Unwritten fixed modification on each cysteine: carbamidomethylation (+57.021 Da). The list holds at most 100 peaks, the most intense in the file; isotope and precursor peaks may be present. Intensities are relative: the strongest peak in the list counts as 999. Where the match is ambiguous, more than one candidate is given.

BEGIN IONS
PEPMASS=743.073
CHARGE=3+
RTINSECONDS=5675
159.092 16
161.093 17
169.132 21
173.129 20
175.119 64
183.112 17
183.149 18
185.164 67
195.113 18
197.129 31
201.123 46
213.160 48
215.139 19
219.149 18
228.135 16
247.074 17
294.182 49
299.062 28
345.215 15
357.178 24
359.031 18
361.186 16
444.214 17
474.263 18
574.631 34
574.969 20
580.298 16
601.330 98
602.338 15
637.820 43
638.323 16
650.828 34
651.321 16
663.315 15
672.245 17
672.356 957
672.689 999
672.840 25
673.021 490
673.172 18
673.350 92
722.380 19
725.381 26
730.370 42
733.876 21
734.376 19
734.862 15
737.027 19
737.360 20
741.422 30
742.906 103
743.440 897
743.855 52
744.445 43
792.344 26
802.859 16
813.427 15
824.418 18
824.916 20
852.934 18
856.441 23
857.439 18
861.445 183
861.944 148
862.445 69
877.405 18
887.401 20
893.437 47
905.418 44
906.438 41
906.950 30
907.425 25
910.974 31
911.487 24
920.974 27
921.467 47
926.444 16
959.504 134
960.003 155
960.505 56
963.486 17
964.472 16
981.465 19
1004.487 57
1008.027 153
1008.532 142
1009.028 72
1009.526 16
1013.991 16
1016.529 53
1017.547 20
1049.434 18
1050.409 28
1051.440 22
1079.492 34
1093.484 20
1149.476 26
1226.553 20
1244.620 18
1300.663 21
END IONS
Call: VLPPVPTEGLRPDDVPALADR, fairly high, 90%
Modifications: none | Calculated monoisotopic mass: 2226.2008 Da | Bond coverage: 9 of 20 | Neutral mass: 2226.197 Da
Peak identities:
175.119: y1
361.186: y3
474.263: y4
741.422: y7
856.441: y8
861.445: y16 2+
910.974: y17 2+
959.504: y18 2+
1008.027: y19 2+
672.356: y19 3+
213.160: b2
852.934: y16-NH3 2+
185.164: a2
294.182: PPV internal
672.689: y19 3+ isotope
673.021: y19 3+ 2nd isotope
673.350: y19 3+ 3rd isotope
857.439: y8 isotope
861.944: y16 2+ isotope
862.445: y16 2+ 2nd isotope
960.003: y18 2+ isotope
960.505: y18 2+ 2nd isotope
1008.532: y19 2+ isotope
1009.028: y19 2+ 2nd isotope
1009.526: y19 2+ 3rd isotope

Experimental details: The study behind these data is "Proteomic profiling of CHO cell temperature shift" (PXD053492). The sample was taken from Cricetulus griseus. Proteins were digested with trypsin. The instrument was Orbitrap Eclipse, and the fragmentation method was HCD.